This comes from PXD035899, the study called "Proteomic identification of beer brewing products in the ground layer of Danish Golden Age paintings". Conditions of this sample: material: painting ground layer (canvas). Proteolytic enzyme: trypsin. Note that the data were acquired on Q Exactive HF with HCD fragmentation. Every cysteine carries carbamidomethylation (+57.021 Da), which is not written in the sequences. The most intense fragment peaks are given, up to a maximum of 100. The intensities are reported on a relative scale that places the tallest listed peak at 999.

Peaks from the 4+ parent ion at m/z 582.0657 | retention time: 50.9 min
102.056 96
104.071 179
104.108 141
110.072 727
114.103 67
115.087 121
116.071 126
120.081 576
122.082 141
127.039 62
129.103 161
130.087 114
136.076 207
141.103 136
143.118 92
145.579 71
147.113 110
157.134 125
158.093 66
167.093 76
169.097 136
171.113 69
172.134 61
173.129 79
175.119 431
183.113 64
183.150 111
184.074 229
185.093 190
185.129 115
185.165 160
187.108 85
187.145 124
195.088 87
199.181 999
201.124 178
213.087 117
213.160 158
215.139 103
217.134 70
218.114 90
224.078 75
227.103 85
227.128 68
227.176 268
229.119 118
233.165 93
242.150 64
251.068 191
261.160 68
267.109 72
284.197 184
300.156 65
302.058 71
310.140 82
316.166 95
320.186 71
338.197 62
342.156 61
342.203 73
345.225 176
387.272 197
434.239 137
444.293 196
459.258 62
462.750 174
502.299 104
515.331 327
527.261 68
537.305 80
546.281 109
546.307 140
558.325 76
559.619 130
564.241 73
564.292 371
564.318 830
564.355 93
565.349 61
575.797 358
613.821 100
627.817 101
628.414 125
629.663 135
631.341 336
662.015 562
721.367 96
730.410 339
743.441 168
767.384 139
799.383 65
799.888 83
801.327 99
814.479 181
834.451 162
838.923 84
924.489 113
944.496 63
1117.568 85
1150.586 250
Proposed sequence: LLDPPLHEFLPEGHVEDIVR
Estimated confidence: 99%
Close rivals: none in contention
Modified residues: none | Elemental formula: C107H165N27O31 | Mass error: +7.4 ppm | Share of listed intensity explained: 40% | Bonds covered: 12 of 19 | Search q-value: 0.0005
Fragment ions:
imm E	102.056
imm H	110.072
imm F	120.081
y1-NH3+	158.093
y1+	175.119
a2+	199.181
b2+	227.176
int DPP	310.140
b3+	342.203
y3+	387.272
y7++	434.239
y8++	462.750
y4+	502.299
int LHEF	527.261
y14+++	559.619
y10++	575.797
y16+++	629.663
y5+	631.341
y17+++	662.015
int PPLHEF	721.367
y6+	730.410
y14++	838.923
y8+	924.489
y10+	1150.586